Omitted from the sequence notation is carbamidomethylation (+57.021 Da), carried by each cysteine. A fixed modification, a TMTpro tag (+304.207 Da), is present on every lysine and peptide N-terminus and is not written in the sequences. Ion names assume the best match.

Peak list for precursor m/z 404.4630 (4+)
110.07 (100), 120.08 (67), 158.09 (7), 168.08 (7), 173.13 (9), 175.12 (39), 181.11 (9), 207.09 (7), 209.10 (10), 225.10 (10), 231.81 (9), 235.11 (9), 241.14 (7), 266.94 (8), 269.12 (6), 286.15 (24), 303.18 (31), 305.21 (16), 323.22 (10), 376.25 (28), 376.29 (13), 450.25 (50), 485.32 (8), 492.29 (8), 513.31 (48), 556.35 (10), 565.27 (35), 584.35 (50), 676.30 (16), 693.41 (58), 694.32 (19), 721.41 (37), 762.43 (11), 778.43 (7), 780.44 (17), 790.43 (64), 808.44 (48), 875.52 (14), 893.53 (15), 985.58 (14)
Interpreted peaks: 175.12 (y1 +R), 303.18 (y2 +Q), 450.25 (y3 +F), 565.27 (y4 +D), 694.32 (y5 +E), 376.25 (b1 +A), 513.31 (b2 +H), 584.35 (b3 +A), 721.41 (b4 +H), 241.14 (b4^3+), 808.44 (b5 +S), 158.09 (y1-NH3), 286.15 (y2-NH3), 676.30 (y5-H2O), 790.43 (b5-H2O), 485.32 (a2), 556.35 (a3), 693.41 (a4), 780.44 (a5), 181.11 (int. HA-CO), 207.09 (int. HS-H2O), 209.10 (int. HA), 225.10 (int. HS), 110.07 (immonium H), 120.08 (immonium F), 305.21 (whole tag)
Call: AHAHSLEDFQR
Certainty: 99%
PTMs: only the fixed ones
Elemental formula: C64[13C]7H108N20[15N]2O21
Precursor mass error: -0.4 ppm
Explained intensity: 85%
Bond coverage: 10 of 10
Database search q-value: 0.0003
Protein match: 3-hydroxyacyl-CoA dehydrogenase type-2 (HSD17B10, A0A9F2KV53)

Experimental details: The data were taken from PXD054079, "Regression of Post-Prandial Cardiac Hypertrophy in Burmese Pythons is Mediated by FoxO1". The sample was obtained from Python bivittatus. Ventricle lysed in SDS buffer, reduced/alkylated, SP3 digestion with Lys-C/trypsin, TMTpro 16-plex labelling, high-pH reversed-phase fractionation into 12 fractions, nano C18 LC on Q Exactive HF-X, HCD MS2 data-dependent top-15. Protein cleavage by trypsin. Measured on Q Exactive HF-X. Where isotope peaks gave a fragment's charge, it was converted to its singly charged m/z.